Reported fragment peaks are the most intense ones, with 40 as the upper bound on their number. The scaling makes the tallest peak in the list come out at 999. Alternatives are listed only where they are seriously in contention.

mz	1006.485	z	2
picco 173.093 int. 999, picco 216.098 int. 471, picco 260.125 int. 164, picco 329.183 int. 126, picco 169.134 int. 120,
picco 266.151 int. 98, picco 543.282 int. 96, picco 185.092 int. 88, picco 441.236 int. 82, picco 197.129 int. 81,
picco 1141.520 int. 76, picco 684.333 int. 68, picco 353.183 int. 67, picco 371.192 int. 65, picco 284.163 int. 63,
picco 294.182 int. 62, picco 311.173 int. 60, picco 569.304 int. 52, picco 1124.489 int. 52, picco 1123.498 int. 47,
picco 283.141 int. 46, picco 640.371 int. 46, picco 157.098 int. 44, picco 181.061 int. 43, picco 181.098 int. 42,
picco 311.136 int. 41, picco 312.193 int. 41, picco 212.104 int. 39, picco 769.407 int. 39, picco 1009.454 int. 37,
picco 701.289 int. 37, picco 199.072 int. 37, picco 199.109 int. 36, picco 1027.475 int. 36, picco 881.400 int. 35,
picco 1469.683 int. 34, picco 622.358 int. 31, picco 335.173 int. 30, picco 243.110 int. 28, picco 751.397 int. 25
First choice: SQLPTLEQDGGTQNPVSSPG - 90%
Modifications: none
Chemical formula: C83H134N24O34
Matched intensity: 84%
From protein: Transcriptional coactivator YAP1 (YAP1, P46937)
Cleavage: one end was not made by the enzyme
Fragment assignments: y2 +PG = 173.093; y3 +S = 260.125; y6 +PVS = 543.282; b2 +SQ = 216.098; b3 +L = 329.183; b6 +PTL = 640.371; b7 +E = 769.407; b14 = 1469.683; b2-NH3 = 199.072; b3-H2O = 311.173; b6-H2O = 622.358; b7-H2O = 751.397; SP-CO internal = 157.098; PV-CO internal = 169.134; PT-H2O internal = 181.098; SP internal = 185.092; PV internal = 197.129; PT internal = 199.109; NP internal = 212.104; QN internal = 243.110; PVS-H2O internal = 266.151; PVS internal = 284.163; LPT-H2O internal = 294.182; LPT internal = 312.193; LEQ-H2O internal = 353.183; LEQ internal = 371.192; PTLE internal = 441.236

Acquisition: Origin (species): Homo sapiens. Experimental condition: strain: HEK293T; material: cells; genotype: Flag-YAP with HA-TAK1 kinase-dead overexpression; extract: anti-Flag immunoprecipitate (YAP). Digestion of the proteins employed trypsin. Instrument: LTQ Orbitrap Elite, HCD.